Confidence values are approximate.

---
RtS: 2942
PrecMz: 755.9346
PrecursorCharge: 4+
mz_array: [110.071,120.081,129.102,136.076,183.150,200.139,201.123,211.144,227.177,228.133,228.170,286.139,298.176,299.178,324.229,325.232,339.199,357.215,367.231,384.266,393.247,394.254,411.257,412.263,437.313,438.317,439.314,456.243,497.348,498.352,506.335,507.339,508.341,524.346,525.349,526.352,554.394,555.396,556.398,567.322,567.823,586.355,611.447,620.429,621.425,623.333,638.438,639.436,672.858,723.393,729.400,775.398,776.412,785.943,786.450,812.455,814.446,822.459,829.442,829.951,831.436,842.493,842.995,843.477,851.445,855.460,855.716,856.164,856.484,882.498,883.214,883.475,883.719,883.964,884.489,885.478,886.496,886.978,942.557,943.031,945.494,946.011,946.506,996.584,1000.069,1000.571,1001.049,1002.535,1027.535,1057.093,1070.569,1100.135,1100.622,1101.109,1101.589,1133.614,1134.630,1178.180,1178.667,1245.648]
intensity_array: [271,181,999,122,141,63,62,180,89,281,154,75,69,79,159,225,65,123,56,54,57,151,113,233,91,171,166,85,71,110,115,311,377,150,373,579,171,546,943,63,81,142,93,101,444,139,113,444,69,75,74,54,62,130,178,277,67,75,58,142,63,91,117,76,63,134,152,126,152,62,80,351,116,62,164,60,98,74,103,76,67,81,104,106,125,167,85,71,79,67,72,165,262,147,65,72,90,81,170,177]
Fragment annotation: y1-H2O = 129.102, b2 = 228.133, y14++ isotope = 786.450, y11 = 1245.648, y18++ isotope = 1000.571, y20++ = 1100.135, y11++ = 623.333, y14++ = 785.943, y18++ = 1000.069, y15++ isotope = 842.995, y17++ = 942.557, y15++ = 842.493, b4 = 456.243, y22++ = 1178.180, b7 = 723.393, b8 = 822.459, y13++ = 729.400, y12++ = 672.858, a2 = 200.139
Assignment: LNIDPLGVSIDSLLIIVPKDKAGEIMEK
P(correct): 90%
Theoretical neutral mass: 3019.6879 Da
Error: +7.1 ppm
Explained intensity: 20%
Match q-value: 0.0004
Species: Methanococcus maripaludis
Neutral mass: 3019.709 Da
Order taken from the database: L1-N2, I3-D4, P5-L6, S9-I10, S12-L13, P18-K28

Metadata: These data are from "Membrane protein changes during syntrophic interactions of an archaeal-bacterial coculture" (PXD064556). The study's record names Nitratidesulfovibrio vulgaris str. Hildenborough and Methanococcus maripaludis S2. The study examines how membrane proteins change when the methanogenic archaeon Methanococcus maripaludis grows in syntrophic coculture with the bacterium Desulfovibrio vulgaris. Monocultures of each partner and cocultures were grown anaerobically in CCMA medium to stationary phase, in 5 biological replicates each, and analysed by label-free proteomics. The protein sample was treated with trypsin for digestion. Fragment spectra were generated by HCD and measured on Orbitrap Exploris 480.